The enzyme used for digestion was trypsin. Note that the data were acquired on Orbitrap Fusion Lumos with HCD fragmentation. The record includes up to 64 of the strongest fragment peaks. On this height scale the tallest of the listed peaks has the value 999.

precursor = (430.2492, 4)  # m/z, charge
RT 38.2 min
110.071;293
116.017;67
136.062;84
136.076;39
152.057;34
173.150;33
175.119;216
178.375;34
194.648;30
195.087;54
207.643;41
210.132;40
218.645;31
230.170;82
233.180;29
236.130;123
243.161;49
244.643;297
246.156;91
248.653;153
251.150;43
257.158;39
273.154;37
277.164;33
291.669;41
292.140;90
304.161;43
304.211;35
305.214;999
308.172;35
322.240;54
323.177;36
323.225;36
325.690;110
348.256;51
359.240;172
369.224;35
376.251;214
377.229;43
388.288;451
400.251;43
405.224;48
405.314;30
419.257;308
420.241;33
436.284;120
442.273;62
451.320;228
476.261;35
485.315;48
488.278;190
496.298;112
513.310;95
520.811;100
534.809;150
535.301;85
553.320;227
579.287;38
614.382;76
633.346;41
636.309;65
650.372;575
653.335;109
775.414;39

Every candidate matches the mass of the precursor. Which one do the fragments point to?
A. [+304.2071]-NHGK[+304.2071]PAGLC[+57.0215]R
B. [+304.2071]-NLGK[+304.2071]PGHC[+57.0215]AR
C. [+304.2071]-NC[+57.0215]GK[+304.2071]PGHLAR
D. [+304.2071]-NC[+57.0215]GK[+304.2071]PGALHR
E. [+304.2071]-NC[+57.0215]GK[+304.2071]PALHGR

C, namely [+304.2071]-NC[+57.0215]GK[+304.2071]PGHLAR. The counts of b and y ions that match are 5 for A, 4 for B, 13 for C, 11 for D and 9 for E.

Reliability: firm
Annotated peaks: y1 175.119 | y2 246.156 | y3 359.240 | y4 496.298 | y4^2 248.653 | y5 553.320 | y5^2 277.164 | y6 650.372 | y6^2 325.690 | b1 419.257 | b2 579.287 | b3 636.309 | b4^2 534.809 | y6-NH3 633.346 | internal-PGH 292.140 | internal-GHL 308.172 | internal-PGHL 405.224 | internal-PGHLA 476.261 | immonium H 110.071 | whole tag 305.214